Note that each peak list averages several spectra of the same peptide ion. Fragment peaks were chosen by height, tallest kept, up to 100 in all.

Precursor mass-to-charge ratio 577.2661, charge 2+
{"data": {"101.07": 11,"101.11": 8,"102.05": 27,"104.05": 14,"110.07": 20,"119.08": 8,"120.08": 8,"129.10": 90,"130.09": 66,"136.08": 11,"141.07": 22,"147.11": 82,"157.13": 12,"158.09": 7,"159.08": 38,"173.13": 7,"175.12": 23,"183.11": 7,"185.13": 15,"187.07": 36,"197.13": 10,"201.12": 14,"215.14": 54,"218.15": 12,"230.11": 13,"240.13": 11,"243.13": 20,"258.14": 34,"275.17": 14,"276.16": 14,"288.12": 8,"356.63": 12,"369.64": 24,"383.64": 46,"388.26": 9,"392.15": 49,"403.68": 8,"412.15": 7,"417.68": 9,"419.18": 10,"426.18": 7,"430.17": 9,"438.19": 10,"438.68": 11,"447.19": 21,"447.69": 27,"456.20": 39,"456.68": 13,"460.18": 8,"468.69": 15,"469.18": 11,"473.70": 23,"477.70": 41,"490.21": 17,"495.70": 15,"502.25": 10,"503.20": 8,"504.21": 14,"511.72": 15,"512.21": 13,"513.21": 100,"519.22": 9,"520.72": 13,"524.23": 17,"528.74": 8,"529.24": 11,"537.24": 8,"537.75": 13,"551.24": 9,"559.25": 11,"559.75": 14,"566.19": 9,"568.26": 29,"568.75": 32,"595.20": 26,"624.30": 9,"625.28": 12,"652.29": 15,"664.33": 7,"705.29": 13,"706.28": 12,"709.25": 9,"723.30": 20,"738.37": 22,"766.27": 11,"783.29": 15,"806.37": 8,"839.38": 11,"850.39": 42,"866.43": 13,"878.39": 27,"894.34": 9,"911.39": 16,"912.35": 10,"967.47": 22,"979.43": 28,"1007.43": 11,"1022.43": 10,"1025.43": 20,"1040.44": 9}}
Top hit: LEGNNAELGAK plus a potassium ion in place of a proton (+37.956 Da), site not determined
Confidence: 0.99
Fragment annotation:
mz,ion
101.11,imm K
102.05,imm E
129.10,y1-H2O
130.09,y1-NH3
147.11,y1
201.12,y2-NH3
215.14,a2
218.15,y2
243.13,b2
258.14,y3-NH3
275.17,y3
388.26,y4
419.18,y8-NH3++
447.19,y9-H2O++
447.69,y9-NH3++
456.20,y9++
511.72,y10-H2O++
512.21,y10-NH3++
520.72,y10++
537.24,y5-H2O
568.26,precursor-H2O++
568.75,precursor-NH3++
723.30,y7-NH3
766.27,b7
911.39,y9
979.43,a10
1007.43,b10
1022.43,y10-H2O
1040.44,y10

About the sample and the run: Source organism: Escherichia coli. Fragment ions were generated by HCD.